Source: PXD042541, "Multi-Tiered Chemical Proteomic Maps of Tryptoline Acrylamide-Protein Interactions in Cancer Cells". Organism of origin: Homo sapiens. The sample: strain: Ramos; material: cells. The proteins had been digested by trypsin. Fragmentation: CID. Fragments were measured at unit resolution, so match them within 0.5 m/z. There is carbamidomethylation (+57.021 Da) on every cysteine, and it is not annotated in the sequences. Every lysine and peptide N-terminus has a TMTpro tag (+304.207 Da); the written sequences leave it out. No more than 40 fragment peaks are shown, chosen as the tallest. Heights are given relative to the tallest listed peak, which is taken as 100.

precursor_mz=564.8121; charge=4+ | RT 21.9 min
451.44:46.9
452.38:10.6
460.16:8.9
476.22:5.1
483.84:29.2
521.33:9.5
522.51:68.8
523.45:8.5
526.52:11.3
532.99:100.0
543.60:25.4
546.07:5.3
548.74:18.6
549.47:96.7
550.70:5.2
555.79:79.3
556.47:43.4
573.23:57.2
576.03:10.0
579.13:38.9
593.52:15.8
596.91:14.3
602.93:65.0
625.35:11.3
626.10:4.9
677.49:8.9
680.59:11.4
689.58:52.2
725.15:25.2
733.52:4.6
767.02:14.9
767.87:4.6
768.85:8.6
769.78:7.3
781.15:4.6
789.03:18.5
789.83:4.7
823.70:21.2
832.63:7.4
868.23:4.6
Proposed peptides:
1. SRWETGEVQAQSAAK | near certain, 99%
Mods: only the fixed ones
Elemental formula: C85[13C]14H160N24[15N]4O31
Calculated monoisotopic mass: 2255.2155 Da
Mass error: +1.7 ppm
Intensity explained: 32%
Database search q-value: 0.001
From protein: Lymphocyte-specific protein 1 (LSP1, P33241)
Order not shown by the fragments: S1-E7
Peak assignments:
m/z 451.44: y1
m/z 452.38: y1 isotope
m/z 522.51: y2
m/z 523.45: y2 isotope
m/z 576.03: b7++
m/z 593.52: y3
m/z 625.35: b8++
m/z 680.59: y4
m/z 689.58: b9++
m/z 725.15: b10++
m/z 789.03: b11++
m/z 823.70: b12-H2O++
m/z 832.63: b12++
m/z 868.23: b13++